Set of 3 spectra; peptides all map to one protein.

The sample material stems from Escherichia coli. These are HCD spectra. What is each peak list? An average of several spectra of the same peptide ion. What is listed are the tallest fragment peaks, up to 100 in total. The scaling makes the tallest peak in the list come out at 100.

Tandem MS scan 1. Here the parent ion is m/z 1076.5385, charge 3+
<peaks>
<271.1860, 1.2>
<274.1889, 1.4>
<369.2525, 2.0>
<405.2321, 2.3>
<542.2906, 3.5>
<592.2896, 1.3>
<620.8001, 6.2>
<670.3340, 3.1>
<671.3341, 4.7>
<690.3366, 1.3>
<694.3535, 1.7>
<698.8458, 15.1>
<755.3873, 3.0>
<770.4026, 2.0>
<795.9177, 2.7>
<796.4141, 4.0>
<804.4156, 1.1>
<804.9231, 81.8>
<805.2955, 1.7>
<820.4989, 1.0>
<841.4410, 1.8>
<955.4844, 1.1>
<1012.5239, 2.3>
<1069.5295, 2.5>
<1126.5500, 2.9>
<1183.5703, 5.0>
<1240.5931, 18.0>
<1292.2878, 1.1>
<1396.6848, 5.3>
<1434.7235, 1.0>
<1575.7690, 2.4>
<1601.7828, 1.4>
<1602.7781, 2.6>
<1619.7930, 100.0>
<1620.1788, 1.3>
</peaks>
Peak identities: 274.19 y2, 369.25 int VIGV, 405.23 y3, 542.29 y4, 592.29 y12^2+, 620.80 y13^2+, 670.33 y14^2+, 671.33 y5, 690.34 y15-NH3^2+, 698.85 y15^2+, 755.39 y16^2+, 770.40 y6, 795.92 y17-H2O^2+, 796.41 y17-NH3^2+, 804.92 y17^2+, 841.44 y7, 955.48 y8, 1069.53 y10, 1126.55 y11, 1183.57 y12, 1240.59 y13, 1396.68 y15, 1601.78 b14-H2O, 1602.78 b14-NH3, 1619.79 b14
Assignment: MFEPMELTNDAVIKVIGVGGGGGNAVEHMVR
Reliability: confident

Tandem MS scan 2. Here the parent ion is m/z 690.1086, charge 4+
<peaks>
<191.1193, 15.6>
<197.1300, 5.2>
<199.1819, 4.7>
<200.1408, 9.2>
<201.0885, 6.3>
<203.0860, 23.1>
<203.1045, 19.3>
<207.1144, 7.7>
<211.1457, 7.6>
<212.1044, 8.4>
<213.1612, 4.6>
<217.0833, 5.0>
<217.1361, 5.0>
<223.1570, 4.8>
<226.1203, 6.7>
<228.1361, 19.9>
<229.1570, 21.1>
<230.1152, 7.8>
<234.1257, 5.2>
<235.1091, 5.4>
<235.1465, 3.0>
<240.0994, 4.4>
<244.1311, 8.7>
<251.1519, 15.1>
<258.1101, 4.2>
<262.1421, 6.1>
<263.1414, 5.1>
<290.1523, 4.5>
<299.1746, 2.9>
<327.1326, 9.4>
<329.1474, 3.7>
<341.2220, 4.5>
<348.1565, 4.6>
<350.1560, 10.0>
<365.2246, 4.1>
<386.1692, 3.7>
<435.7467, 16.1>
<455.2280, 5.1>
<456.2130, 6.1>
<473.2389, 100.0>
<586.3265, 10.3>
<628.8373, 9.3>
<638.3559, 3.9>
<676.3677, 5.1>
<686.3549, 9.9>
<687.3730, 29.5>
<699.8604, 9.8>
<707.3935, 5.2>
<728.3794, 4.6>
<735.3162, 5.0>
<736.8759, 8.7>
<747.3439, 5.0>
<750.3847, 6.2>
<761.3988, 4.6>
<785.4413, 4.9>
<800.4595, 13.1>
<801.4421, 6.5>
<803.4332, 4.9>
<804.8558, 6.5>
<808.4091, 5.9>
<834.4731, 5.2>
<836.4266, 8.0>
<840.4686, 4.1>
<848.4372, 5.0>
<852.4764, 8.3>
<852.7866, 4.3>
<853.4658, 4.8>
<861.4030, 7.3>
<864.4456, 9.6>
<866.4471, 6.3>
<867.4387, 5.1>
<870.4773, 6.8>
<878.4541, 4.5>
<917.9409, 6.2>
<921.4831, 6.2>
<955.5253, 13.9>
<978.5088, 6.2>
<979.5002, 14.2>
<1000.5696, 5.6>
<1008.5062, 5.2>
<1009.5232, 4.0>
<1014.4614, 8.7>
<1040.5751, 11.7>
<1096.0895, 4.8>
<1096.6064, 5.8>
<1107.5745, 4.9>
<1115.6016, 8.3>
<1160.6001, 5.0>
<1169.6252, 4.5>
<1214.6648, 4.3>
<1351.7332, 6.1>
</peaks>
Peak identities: 201.09 int AE, 203.09 b2, 211.15 int IP, 212.10 int PN, 230.12 int EQ-CO, 240.10 int EQ-H2O, 244.13 y2-H2O, 258.11 int EQ, 262.14 y2, 290.15 int AFA, 299.17 int QGI, 327.13 int PND, 329.15 int AEQ, 348.16 int FAE, 350.16 b3, 386.17 int AEQG, 455.23 y4-H2O, 456.21 y4-NH3, 473.24 y4, 586.33 y5, 676.37 y12^2+, 687.37 y6, 735.32 b7, 800.46 y7, 803.43 y22^3+, 840.47 y15^2+, 955.53 y17^2+, 979.50 b18^2+, 1000.57 y9, 1040.58 y19^2+, 1096.09 y20-NH3^2+, 1096.61 y20-NH3^2+ isotope, 1115.60 y10, 1160.60 y21-NH3^2+, 1214.66 y11, 1351.73 y12
Assignment: MAFAEQGITELSKHVDSLITIPNDK
Reliability: confident

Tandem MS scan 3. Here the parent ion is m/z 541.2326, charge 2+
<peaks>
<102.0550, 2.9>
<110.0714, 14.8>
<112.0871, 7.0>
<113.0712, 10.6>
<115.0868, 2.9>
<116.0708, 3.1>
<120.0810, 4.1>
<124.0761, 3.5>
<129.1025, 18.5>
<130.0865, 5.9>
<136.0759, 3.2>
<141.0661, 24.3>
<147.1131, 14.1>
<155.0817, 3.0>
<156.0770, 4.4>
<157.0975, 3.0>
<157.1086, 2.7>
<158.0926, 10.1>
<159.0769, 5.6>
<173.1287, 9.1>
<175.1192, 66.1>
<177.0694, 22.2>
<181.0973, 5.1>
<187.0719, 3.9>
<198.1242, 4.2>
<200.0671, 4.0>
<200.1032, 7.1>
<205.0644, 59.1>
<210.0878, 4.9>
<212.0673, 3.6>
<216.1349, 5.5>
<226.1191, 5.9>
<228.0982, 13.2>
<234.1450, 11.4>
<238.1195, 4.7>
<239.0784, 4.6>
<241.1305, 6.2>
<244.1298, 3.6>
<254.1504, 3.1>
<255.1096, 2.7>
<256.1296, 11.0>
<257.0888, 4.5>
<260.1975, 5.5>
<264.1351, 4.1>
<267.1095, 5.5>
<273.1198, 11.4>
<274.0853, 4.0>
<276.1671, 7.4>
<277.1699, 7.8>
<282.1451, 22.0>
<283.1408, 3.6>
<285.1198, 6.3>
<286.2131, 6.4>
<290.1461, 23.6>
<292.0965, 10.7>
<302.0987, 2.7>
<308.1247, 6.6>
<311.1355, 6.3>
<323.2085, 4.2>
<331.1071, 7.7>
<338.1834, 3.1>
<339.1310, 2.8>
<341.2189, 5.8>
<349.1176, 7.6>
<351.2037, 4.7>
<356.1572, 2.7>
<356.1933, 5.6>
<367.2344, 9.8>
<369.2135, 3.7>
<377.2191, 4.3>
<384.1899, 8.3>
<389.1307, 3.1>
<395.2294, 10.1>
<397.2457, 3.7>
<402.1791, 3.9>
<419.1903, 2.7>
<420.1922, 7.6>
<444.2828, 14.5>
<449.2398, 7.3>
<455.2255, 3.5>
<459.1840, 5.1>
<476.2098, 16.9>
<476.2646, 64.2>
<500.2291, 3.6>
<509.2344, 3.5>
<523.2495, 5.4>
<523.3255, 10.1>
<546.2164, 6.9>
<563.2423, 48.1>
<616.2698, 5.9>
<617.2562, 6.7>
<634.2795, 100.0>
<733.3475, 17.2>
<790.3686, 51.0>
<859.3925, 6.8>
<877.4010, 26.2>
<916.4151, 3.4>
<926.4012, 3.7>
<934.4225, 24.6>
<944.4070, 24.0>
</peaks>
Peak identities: 102.06 immonium E, 112.09 immonium R-NH3, 129.10 int GV-CO, 141.07 b2-CH4SO, 157.10 int GV, 157.11 y1-H2O, 158.09 y1-NH3, 159.08 int AS, 175.12 y1, 177.07 a2, 187.07 int GE, 205.06 b2, 226.12 int SGV-H2O, 228.10 b3-CH4SO, 244.13 int SGV, 273.12 y2-NH3, 274.09 b3-H2O, 285.12 b4-CH4SO, 290.15 y2, 292.10 b3, 302.10 int GED, 331.11 b4-H2O, 349.12 b4, 384.19 b5-CH4SO, 389.13 int SGED, 419.19 y3, 455.23 b6-CH4SO, 459.18 y4-NH3, 476.21 y4, 509.23 p-CH4SO^2+, 546.22 y5-NH3, 563.24 y5, 616.27 y6-H2O, 617.26 y6-NH3, 634.28 y6, 733.35 y7, 790.37 y8, 859.39 y9-H2O, 877.40 y9, 916.42 y10-H2O, 934.42 y10
Assignment: M(ox)GSGVASGEDR
Reliability: confident

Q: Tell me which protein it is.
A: Cell division protein FtsZ (ftsZ, P0A9A6).

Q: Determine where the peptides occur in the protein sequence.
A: MFEPMELTNDAVIKVIGVGGGGGNAVEHMVR (1-31), MAFAEQGITELSKHVDSLITIPNDK (143-167), MGSGVASGEDR (225-235).

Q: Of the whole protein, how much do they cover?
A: Out of 383 residues, 67; that is 17%.